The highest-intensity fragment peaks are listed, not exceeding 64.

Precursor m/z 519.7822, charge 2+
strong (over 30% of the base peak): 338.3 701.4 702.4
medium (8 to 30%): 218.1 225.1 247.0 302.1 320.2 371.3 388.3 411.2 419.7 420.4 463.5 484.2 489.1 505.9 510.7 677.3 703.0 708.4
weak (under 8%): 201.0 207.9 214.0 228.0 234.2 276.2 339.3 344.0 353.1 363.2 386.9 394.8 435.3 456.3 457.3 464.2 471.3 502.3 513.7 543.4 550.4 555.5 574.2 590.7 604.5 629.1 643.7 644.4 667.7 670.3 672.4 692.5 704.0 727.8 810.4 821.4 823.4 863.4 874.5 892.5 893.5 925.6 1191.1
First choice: LSHPDSALAK [very strong]
Modified residues: none
Molecular formula: C45H75N13O15
Monoisotopic mass: 1037.5506 Da
Precursor error: -0.7 ppm
Bonds covered: 8 of 9
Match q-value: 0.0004
Order not shown by the fragments: S6-A7
Interpreted peaks: 218.1: y2, 320.2: b3-H2O, 338.3: b3, 419.7: y8 2+, 435.3: b4, 463.5: y9 2+, 471.3: y5-H2O, 489.1: y5, 510.7: precursor-H2O 2+, 550.4: b5, 604.5: y6, 701.4: y7, 702.4: y7 M+1, 708.4: b7, 874.5: b9-H2O, 892.5: b9, 925.6: y9

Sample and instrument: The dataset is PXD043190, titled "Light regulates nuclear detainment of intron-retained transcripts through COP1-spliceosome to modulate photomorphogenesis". Species of origin: Arabidopsis thaliana. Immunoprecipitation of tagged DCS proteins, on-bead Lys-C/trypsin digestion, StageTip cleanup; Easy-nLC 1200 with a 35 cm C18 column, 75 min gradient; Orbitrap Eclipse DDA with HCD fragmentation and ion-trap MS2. Peptides were generated by digestion with trypsin. Which fragmentation method? HCD. MS2 resolution: low (0.5 m/z tolerance).